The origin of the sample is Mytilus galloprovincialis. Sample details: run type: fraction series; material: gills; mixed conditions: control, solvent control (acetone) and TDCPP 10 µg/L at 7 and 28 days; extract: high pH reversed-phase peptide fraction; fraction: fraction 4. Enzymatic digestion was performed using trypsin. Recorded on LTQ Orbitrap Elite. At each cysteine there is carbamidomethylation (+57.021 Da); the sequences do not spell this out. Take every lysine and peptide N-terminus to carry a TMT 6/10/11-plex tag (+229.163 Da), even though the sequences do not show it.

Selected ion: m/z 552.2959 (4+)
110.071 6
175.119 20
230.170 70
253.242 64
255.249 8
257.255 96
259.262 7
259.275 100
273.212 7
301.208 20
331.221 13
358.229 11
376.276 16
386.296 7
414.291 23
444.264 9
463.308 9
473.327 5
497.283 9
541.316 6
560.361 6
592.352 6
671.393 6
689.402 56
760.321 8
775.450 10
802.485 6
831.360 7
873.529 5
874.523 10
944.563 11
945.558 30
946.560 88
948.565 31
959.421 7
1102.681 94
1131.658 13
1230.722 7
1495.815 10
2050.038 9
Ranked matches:
1. QWKETVQASDEDRR	0.90
PTMs: only the fixed ones
Matched intensity: 17%
Bond coverage: 5 of 13
Precursor neutral mass: 2205.154 Da
Interpreted peaks: y1 (175.119), intact tag (230.170), y2 (331.221), b1 (358.229), y6-NH3 (760.321), y7-NH3 (831.360), y8-NH3 (959.421), b5 (1131.658), b6 (1230.722)